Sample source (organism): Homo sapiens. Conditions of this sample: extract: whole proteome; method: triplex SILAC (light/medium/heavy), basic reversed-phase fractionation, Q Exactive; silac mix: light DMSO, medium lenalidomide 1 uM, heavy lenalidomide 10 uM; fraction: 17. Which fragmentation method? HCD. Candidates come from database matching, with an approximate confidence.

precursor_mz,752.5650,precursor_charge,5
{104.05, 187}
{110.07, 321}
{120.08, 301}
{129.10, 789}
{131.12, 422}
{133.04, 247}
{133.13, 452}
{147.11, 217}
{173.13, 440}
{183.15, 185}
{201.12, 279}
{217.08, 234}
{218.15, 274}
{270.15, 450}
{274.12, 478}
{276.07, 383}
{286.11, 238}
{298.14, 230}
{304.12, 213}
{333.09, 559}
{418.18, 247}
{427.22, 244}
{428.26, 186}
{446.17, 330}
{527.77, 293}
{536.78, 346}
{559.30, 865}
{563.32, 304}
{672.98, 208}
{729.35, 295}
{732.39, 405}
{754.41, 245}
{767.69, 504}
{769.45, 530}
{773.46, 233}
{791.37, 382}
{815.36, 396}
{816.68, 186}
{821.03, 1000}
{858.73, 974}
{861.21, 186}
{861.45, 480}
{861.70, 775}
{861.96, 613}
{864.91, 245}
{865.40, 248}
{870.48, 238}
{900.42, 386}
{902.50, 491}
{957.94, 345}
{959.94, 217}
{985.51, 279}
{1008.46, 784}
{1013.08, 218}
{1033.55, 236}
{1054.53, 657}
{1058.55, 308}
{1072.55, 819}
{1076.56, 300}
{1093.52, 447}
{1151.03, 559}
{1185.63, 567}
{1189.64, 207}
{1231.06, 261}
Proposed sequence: KIGEMPLTDSILC[+57.0215]DGLTDAFHNC[+57.0215]HMGITAENVAK
Confidence: 99%
Modifications: carbamidomethylation on C13 and carbamidomethylation on C23
Elemental formula: C159H256N44O53S4
Calculated monoisotopic mass: 3757.7572 Da
Mass error: +8.3 ppm
Matched intensity: 68%
Protein: Acetyl-CoA acetyltransferase, cytosolic (ACAT2, Q9BWD1)
Location: 136-169
Observed mass: 3757.789 Da
Ion assignments: y22³⁺ at 821.03, y23³⁺ at 858.73, b5 at 559.30, b10 at 1072.55, y1-H2O at 129.10, y18²⁺ at 1008.46, b10-H2O at 1054.53, b11 at 1185.63, int C[+57.0215]DG at 333.09, y21²⁺ at 1151.03, y21³⁺ at 767.69, y9 at 902.50, int LC[+57.0215] at 274.12, y20²⁺ at 1093.52, y7 at 732.39, y16²⁺ at 900.42, int C[+57.0215]D at 276.07, y14²⁺ at 791.37, b10²⁺ at 536.78, y17²⁺ at 957.94, int LC[+57.0215]DG at 446.17, immonium H at 110.07, immonium F at 120.08, y20³⁺ at 729.35, b10-H2O²⁺ at 527.77, y2-NH3 at 201.12, b9 at 985.51, y2 at 218.15, y22²⁺ at 1231.06, immonium C(cam) at 133.04, y15²⁺ at 864.91, int PLTD at 427.22, int TDS-H2O at 286.11, b8 at 870.48, y10 at 1033.55, int TD at 217.08, y1 at 147.11, int TDS at 304.12, immonium M at 104.05, b4 at 428.26